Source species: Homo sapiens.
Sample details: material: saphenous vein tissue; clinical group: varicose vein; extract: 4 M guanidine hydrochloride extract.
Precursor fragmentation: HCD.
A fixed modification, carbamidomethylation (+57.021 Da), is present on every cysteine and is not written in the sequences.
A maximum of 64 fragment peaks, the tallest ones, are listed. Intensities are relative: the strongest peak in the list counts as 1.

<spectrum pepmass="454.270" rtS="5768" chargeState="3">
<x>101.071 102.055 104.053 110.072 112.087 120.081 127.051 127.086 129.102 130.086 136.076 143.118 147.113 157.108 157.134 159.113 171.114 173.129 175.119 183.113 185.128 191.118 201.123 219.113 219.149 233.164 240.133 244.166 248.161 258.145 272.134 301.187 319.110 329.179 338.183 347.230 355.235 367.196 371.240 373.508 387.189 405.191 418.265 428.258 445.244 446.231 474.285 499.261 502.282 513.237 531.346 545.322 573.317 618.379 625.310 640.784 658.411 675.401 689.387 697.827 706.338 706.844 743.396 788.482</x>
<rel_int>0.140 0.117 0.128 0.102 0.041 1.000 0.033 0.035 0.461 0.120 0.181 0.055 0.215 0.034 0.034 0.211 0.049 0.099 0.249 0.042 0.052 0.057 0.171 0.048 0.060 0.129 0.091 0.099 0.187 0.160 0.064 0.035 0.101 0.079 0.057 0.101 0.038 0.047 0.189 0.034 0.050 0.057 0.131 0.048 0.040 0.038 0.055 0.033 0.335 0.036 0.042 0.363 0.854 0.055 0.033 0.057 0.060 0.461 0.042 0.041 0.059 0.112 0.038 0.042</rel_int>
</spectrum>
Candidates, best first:
1. RTLMALGSLAVTK | almost certain, 99%
PTMs: none
Monoisotopic mass: 1359.7908 Da
From protein: Transgelin (TAGLN, Q01995)
Location: 128-140
Taxon: Homo sapiens
Precursor neutral mass: 1359.788 Da
Residues the ladder does not order: R1-L3
Fragment matches:
147.113 y(1)
248.161 y(2)
347.230 y(3)
418.265 y(4)
531.346 y(5)
618.379 y(6)
675.401 y(7)
788.482 y(8)
371.240 b(3)
502.282 b(4)
573.317 b(5)
129.102 y(1)-H2O
130.086 y(1)-NH3
201.123 y(4)-NH3 2+
474.285 a(4)
545.322 a(5)
240.133 int LGS-H2O
258.145 int LGS
329.179 int ALGS
104.053 Imm-M
112.087 Imm-R-NH3